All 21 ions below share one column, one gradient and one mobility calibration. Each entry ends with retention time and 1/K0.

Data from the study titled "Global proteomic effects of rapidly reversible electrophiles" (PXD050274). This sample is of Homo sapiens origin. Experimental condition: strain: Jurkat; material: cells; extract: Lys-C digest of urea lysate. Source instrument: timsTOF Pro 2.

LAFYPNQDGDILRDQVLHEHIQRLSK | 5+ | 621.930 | 34.0 min | 0.856
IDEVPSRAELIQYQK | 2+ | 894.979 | 28.1 min | 1.152
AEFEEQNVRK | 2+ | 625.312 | 16.9 min | 0.899
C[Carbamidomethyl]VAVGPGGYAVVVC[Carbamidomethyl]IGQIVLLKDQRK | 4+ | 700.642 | 45.8 min | 0.942
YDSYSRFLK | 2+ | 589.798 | 26.5 min | 0.895
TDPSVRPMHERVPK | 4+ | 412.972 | 16.6 min | 0.739
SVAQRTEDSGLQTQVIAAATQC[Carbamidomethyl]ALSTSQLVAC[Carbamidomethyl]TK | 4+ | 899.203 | 44.6 min | 1.081
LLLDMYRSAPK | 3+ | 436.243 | 31.2 min | 0.738
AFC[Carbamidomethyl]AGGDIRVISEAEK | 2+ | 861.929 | 29.4 min | 1.151
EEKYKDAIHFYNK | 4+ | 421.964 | 22.5 min | 0.741
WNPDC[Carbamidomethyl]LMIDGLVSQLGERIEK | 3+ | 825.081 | 48.9 min | 1.066
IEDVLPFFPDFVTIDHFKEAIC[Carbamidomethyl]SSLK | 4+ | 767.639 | 53.8 min | 0.973
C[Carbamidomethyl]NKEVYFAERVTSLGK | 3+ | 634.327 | 28.9 min | 0.908
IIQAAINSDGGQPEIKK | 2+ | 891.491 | 23.8 min | 1.122
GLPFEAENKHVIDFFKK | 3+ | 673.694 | 34.7 min | 0.909
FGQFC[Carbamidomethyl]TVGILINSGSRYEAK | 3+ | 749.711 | 38.2 min | 0.996
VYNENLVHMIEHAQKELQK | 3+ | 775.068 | 35.8 min | 0.992
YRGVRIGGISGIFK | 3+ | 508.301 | 31.2 min | 0.848
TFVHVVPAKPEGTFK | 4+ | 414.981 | 25.5 min | 0.799
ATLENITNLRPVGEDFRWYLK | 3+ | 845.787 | 40.9 min | 0.982
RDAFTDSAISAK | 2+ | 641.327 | 22.0 min | 0.956